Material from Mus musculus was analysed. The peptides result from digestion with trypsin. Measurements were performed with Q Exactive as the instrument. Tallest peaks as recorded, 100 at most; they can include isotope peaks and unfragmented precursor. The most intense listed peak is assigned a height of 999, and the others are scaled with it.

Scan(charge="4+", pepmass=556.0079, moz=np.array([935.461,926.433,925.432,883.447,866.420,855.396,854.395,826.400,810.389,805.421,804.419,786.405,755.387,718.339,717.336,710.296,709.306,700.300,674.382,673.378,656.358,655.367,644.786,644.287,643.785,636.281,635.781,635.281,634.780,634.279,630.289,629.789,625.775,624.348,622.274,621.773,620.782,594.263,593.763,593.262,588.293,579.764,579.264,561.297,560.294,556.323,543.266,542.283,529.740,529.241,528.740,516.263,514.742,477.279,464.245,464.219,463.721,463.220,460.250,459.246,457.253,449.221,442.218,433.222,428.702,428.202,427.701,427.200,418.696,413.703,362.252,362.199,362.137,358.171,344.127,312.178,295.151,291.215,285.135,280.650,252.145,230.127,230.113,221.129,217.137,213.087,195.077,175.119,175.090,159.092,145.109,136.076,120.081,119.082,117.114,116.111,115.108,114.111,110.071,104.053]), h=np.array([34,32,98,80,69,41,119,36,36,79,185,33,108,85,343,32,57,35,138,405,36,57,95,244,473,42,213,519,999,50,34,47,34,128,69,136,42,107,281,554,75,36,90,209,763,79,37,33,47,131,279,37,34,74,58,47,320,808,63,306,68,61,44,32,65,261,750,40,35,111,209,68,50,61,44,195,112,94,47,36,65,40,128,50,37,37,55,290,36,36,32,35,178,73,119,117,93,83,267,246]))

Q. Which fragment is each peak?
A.
175.119 y1 +R
312.178 y2 +H
459.246 y3 +F
230.127 y3 2+
560.294 y4 +T
280.650 y4 2+
673.378 y5 +L
804.419 y6 +M
935.461 y7 +M
457.253 b3 +[iTRAQ4plex]-PSQ
588.293 b4 +M
717.336 b5 +E
854.395 b6 +H
427.701 b6 2+
925.432 b7 +A
463.220 b7 2+
528.740 b8 2+ +M
593.262 b9 2+ +E
643.785 b10 2+ +T
709.306 b11 2+ +M
295.151 y2-NH3
442.218 y3-NH3
542.283 y4-H2O
543.266 y4-NH3
655.367 y5-H2O
656.358 y5-NH3
786.405 y6-H2O
418.696 b6-H2O 2+
634.780 b10-H2O 2+
826.400 a6
285.135 FH internal
344.127 MET-H2O internal
362.137 MET internal
104.053 immonium M
110.071 immonium H
120.081 immonium F
145.109 cleaved tag
114.111 reporter
115.108 reporter
116.111 reporter
117.114 reporter
428.202 b6 2+ M+1
428.702 b6 2+ M+2
460.250 y3 M+1
463.721 b7 2+ M+1
464.219 b7 2+ M+2
529.241 b8 2+ M+1
529.740 b8 2+ M+2
561.297 y4 M+1
593.763 b9 2+ M+1
594.263 b9 2+ M+2
635.281 b10-H2O 2+ M+1
635.781 b10-H2O 2+ M+2
636.281 b10-H2O 2+ M+3
644.287 b10 2+ M+1
644.786 b10 2+ M+2
674.382 y5 M+1
718.339 b5 M+1
805.421 y6 M+1
855.396 b6 M+1
926.433 b7 M+1

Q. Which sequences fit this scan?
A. [iTRAQ4plex]-PSQMEHAMETMMLTFHR
How sure: 99%

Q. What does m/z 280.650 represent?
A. Identity of m/z 280.650: y4 2+ - the last 4 residues (TFHR), charge 2+.

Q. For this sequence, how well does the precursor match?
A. Calculated m/z: 556.0090; error: -2.0 ppm.

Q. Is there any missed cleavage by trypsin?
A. Count: 0.

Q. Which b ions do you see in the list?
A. b3, b4, b5, b6, b7, b8, b9, b10 and b11.